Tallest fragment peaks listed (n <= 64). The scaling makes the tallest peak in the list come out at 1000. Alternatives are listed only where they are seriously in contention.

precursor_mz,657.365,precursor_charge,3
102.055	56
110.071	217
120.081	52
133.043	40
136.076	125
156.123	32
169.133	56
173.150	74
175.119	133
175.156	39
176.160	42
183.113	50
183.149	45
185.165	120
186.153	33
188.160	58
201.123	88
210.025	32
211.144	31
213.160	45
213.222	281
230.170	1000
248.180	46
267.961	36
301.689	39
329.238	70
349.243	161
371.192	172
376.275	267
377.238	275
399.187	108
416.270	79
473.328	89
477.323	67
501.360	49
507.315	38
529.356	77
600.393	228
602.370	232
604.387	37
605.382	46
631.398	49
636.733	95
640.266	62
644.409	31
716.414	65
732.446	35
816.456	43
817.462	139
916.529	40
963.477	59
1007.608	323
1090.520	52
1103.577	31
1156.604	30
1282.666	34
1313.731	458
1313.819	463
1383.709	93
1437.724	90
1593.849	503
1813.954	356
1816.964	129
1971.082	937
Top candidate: [+229.1629]-FPLTC[+57.0215]DGC[+57.0215]GK[+229.1629]K[+229.1629] (prob. 0.98)
Elemental formula: C78[13C]12H147N18[15N]3O23S2
Calculated monoisotopic mass: 1969.0734 Da
Cleavages seen: 5 of 10
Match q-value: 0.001
Protein match: TNF receptor-associated factor 2 (TRAF2, Q12933)
Measured neutral mass: 1969.073 Da
Order not fixed by the main ion series: P2-L3, C5-D6, G7-K10
Ions assigned: y1 at 376.275, y5 at 1007.608, y7 at 1282.666, y8 at 1383.709, y10 at 1593.849, b1 at 377.238, b6 at 963.477, a1 at 349.243, imm F at 120.081, imm C(cam) at 133.043, tag ion at 230.170

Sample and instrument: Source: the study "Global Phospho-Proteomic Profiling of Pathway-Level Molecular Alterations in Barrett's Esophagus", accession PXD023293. Taxonomy: Homo sapiens. Conditions of this sample: material: esophageal biopsy; multiplexed: Barrett's esophagus, paired adjacent normal and non-Barrett's control biopsies. The proteins were cleaved with trypsin. The data come from Q Exactive HF-X. The peak lists were processed by MaxQuant, which moves fragments of known charge to their 1+ m/z.